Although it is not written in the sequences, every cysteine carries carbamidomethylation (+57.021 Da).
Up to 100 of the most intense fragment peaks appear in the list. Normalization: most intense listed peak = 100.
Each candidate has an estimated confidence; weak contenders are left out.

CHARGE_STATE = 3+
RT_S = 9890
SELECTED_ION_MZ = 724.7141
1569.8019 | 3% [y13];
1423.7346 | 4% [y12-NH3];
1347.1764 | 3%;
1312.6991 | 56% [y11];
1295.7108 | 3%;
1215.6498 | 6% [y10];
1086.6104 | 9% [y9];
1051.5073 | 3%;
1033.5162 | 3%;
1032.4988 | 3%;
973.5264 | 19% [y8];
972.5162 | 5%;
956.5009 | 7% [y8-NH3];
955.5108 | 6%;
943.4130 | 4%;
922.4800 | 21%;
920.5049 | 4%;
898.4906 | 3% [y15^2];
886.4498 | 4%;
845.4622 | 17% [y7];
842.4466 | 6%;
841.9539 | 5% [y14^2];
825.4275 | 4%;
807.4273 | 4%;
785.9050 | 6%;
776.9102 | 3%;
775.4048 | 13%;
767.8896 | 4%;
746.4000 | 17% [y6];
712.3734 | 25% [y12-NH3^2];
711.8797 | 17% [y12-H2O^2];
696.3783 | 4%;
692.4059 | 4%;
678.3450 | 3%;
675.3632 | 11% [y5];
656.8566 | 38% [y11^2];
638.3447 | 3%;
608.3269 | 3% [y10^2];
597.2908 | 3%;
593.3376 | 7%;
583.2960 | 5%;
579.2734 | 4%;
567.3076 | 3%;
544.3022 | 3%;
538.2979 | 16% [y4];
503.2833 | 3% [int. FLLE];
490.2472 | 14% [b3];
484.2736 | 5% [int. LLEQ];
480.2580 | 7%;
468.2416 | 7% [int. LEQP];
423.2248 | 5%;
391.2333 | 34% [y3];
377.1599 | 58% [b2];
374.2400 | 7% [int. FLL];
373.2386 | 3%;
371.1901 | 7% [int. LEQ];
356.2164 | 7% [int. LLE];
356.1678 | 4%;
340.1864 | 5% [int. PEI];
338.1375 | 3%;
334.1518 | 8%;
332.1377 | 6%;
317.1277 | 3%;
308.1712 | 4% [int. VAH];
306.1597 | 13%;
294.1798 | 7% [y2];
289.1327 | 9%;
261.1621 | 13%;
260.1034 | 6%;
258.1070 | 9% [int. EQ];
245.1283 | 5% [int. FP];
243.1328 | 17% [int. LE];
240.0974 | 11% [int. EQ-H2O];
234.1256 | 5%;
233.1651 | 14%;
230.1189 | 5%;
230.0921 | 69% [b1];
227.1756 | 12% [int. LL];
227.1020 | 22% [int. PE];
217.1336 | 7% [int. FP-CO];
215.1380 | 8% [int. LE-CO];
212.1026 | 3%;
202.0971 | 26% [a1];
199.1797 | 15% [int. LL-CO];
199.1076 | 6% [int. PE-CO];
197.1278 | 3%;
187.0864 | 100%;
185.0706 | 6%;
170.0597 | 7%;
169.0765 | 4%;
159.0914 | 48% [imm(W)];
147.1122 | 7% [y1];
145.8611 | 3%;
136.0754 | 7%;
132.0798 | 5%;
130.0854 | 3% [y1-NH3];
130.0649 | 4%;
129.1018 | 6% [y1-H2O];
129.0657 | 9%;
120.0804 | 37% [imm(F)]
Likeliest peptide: [+43.0058]-WFLLEQPEIQVAHFPFK 85%
Elemental formula: C107H150N24O25 | Calculated mass: 2171.1204 Da | Precursor error: +0.0 ppm | Cleavages seen: 15 of 16 | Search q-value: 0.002 | Taxon: Homo sapiens | Precursor neutral mass: 2171.120 Da | Order taken from the database: E5-Q6

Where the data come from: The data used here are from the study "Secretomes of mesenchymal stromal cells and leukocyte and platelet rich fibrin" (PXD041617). The sample derives from Homo sapiens. Conditions of this sample: material: L-PRF conditioned medium; extract: conditioned medium, 3 kDa ultrafiltration. Proteolytic enzyme: trypsin. The spectra come from LTQ Orbitrap Elite, and fragmentation was by HCD.